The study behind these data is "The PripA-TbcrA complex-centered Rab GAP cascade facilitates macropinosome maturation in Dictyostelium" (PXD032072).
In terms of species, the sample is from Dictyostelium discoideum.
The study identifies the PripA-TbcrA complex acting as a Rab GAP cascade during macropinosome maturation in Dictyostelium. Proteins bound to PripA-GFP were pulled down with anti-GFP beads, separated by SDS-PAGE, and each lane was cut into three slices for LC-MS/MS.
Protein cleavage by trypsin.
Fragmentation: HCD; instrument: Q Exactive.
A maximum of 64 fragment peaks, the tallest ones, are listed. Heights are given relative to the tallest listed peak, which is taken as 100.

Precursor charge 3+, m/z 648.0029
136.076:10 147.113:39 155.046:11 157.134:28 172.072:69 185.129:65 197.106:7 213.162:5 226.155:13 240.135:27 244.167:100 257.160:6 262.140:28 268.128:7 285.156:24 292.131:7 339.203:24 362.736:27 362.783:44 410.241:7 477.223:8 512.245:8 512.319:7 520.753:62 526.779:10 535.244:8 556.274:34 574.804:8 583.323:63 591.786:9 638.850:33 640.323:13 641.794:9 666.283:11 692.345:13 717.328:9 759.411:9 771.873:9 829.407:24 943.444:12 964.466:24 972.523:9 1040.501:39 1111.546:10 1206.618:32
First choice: GNIVQSHPAQEYQFVPK
ID confidence: 0.90
Other possibilities: -
PTMs: none; Explained intensity: 30%; Cleavages seen: 5 of 16; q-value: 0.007; Source protein: Protein DD3-3 (DD3-3, Q58A42); Taxon: Dictyostelium discoideum; Observed mass: 1940.987 Da
Ions assigned: 136.076 -> imm. Y | 147.113 -> y1 | 155.046 -> b2-NH3 | 172.072 -> b2 | 226.155 -> y2-H2O | 244.167 -> y2 | 257.160 -> a3 | 268.128 -> b3-NH3 | 285.156 -> b3 | 1206.618 -> y10
Another precursor seems to contribute: LAAPNHWMLDK (2+, m/z 648.34): 185.129 -> b2 | 262.140 -> y2 | 692.345 -> y5 | 829.407 -> y6 | 943.444 -> y7 | 1040.501 -> y8